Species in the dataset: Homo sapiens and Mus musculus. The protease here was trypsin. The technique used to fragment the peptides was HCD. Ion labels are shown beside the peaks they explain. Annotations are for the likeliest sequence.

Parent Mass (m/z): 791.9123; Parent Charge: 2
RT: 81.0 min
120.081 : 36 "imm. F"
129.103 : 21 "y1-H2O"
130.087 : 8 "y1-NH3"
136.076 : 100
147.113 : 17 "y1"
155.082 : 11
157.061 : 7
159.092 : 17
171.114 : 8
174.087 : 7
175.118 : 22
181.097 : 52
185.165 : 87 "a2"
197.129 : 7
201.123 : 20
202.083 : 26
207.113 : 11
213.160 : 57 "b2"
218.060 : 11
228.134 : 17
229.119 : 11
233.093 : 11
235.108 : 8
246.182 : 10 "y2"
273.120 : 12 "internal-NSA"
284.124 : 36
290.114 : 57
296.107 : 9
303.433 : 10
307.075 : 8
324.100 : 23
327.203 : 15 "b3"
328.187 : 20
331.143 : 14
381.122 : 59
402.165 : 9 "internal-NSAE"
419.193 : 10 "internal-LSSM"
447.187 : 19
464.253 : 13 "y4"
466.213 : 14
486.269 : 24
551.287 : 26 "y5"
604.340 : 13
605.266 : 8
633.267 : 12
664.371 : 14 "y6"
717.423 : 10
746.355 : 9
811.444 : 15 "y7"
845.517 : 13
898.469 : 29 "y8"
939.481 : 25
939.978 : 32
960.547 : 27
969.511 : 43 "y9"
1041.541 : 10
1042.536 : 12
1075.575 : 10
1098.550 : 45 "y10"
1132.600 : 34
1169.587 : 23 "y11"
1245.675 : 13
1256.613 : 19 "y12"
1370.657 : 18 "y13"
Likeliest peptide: VLNSAEASFLSSMVK
Probability: 0.99
Backbone bonds with an ion: 12 of 14
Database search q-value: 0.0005
Organism: Mus musculus
Neutral mass: 1581.810 Da
Order not fixed by the main ion series: V1-L2, S12-M13